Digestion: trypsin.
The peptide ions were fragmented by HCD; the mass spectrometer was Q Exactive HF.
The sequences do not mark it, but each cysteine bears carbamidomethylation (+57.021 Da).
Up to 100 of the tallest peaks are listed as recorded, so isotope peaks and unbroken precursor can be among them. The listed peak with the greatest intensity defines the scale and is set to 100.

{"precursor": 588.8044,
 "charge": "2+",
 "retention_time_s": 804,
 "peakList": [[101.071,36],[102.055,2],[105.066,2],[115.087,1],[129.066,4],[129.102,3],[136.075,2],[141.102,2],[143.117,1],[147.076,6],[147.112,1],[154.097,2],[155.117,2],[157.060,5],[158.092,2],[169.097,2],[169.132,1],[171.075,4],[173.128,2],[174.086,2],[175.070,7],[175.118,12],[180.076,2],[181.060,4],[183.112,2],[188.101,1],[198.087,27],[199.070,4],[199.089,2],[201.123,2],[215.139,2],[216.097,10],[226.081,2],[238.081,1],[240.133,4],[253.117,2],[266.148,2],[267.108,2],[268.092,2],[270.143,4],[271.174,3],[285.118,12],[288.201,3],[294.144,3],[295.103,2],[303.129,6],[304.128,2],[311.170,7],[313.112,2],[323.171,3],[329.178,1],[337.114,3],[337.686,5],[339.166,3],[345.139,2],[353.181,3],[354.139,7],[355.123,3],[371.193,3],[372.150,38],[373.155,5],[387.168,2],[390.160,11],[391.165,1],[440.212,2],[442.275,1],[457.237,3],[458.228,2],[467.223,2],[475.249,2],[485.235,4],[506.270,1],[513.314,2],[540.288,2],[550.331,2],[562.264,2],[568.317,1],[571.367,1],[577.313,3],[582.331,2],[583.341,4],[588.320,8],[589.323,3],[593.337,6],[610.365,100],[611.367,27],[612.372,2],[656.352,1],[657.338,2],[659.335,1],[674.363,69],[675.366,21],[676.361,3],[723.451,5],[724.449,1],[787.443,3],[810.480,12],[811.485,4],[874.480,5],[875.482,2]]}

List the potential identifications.
SSQSIPAAM(ox)LR
How sure: secure

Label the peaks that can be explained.
175.118 y1 | 288.201 y2 | 506.270 y4 | 577.313 y5 | 674.363 y6 | 337.686 y6++ | 787.443 y7 | 874.480 y8 | 175.070 b2 | 303.129 b3 | 390.160 b4 | 158.092 y1-NH3 | 271.174 y2-NH3 | 442.275 y4-CH4SO | 513.314 y5-CH4SO | 610.365 y6-CH4SO | 657.338 y6-NH3 | 723.451 y7-CH4SO | 810.480 y8-CH4SO | 157.060 b2-H2O | 285.118 b3-H2O | 372.150 b4-H2O | 485.235 b5-H2O | 147.076 a2 | 240.133 PAA internal | 311.170 QSI-H2O internal | 329.178 QSI internal | 387.168 PAAM(ox) internal | 101.071 Q immonium | 373.155 b4-H2O isotope | 391.165 b4 isotope | 611.367 y6-CH4SO isotope | 612.372 y6-CH4SO 2nd isotope | 675.366 y6 isotope | 724.449 y7-CH4SO isotope | 811.485 y8-CH4SO isotope | 875.482 y8 isotope

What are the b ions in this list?
b2, b3 and b4.

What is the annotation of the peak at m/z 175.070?
The signal at m/z 175.070 is annotated b2: the first 2 residues (SS), charge 1+.

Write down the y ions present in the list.
y1, y2, y4, y5, y6, y7 and y8.